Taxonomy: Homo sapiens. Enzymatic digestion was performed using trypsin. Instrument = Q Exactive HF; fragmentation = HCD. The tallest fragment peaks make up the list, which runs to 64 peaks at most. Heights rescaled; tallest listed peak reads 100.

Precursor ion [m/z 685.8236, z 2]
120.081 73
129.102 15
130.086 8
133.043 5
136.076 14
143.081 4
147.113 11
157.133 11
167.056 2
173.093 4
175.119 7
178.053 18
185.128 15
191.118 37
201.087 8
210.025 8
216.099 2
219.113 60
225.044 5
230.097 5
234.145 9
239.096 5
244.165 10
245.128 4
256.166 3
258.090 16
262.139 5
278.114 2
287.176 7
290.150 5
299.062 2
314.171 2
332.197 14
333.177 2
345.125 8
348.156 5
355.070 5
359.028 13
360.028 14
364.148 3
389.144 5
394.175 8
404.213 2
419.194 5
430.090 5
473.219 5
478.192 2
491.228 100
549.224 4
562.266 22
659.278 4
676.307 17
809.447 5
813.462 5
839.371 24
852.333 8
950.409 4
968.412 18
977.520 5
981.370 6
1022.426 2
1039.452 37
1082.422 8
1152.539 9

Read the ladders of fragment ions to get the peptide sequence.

The precursor appears at m/z 685.8236 with charge 2+; its neutral mass is 1369.633 Da.

The y series goes from the C-terminus, and its starting value is water plus a proton (19.018):
y1 147.113: +128.095 = K
y2 234.145: +87.032 = S
y3 394.175: +160.030 = C(+57.02)
y4 491.228: +97.053 = P
y5 562.266: +71.038 = A
y6 676.307: +114.041 = N
y7 839.371: +163.064 = Y
y8 968.412: +129.041 = E
y9 1039.452: +71.040 = A
y10 1152.539: +113.087 = L/I
What remains between the final y ion and the whole peptide (MH+)? 218.10 = a gap, perhaps A + F

Take a proton (1.007) as the start and read the b series from the N-terminus:
b2 219.113: +218.106 = a gap, perhaps A + F
b3 332.197: +113.084 = L/I

The steps fix <218.106>LAEYNAPC[Carbamidomethyl]SK, where a mass stands for residues that they leave open. Leu and Ile weigh the same, so both are written L.

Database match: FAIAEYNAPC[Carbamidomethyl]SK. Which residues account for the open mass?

FA accounts for the 218.106 gap (calc. 218.106).
The peptide's calculated mass is 1369.634 Da.

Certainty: 0.99
Labelled peaks: [(491.228, "y4"), (120.081, "immonium F"), (219.113, "b2"), (191.118, "a2"), (1039.452, "y9"), (839.371, "y7"), (562.266, "y5"), (968.412, "y8"), (676.307, "y6"), (258.090, "int PC[Carbamidomethyl]"), (129.102, "y1-H2O"), (185.128, "int AI"), (332.197, "b3"), (136.076, "immonium Y"), (147.113, "y1"), (157.133, "int AI-CO"), (234.145, "y2"), (1152.539, "y10"), (394.175, "y3"), (130.086, "y1-NH3"), (345.125, "int PC[Carbamidomethyl]S"), (201.087, "int AE"), (230.097, "int PC[Carbamidomethyl]-CO"), (473.219, "y4-H2O"), (133.043, "immonium C(cam)"), (659.278, "y6-NH3"), (173.093, "int AE-CO"), (950.409, "y8-H2O"), (364.148, "int AEY"), (256.166, "int AIA"), (478.192, "int AEYN"), (314.171, "int IAE"), (1022.426, "y9-NH3"), (278.114, "int YN")]